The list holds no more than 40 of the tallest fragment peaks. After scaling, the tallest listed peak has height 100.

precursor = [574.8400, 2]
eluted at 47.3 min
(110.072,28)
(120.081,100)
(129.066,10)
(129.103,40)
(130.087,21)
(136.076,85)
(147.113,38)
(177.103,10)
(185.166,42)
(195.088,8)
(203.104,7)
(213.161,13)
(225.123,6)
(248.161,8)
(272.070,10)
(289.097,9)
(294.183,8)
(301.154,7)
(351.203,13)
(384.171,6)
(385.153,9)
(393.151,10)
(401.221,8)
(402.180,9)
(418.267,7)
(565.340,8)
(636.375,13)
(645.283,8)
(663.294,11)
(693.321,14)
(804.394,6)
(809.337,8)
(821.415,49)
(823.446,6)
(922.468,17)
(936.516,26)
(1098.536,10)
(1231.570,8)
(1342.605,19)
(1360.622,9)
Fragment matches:
- y1 +K, 147.113
- y2 +T, 248.161
- y4 +GL, 418.267
- y5 +F, 565.340
- y6 +A, 636.375
- y9 +NSV, 936.516
- b2 +LV, 213.161
- y1-H2O, 129.103
- y1-NH3, 130.087
- a2, 185.166
- internal VNS, 301.154
- immonium F, 120.081
Rank 1: LVNSVAFGLTK (99%)
Molecular formula: C53H89N13O15
Precursor mass error: +4.6 ppm
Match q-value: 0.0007
Protein match: HDOD domain-containing protein (HMPREF9195_00909, A0AA87TF59)
Protein positions: 279-289
Residues whose order the peaks leave open: L1-V2, N3-V5, G8-L9

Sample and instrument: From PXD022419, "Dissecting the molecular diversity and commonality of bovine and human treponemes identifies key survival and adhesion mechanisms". Sample details: material: cell pellet. Enzyme: trypsin. Instrument | Q Exactive.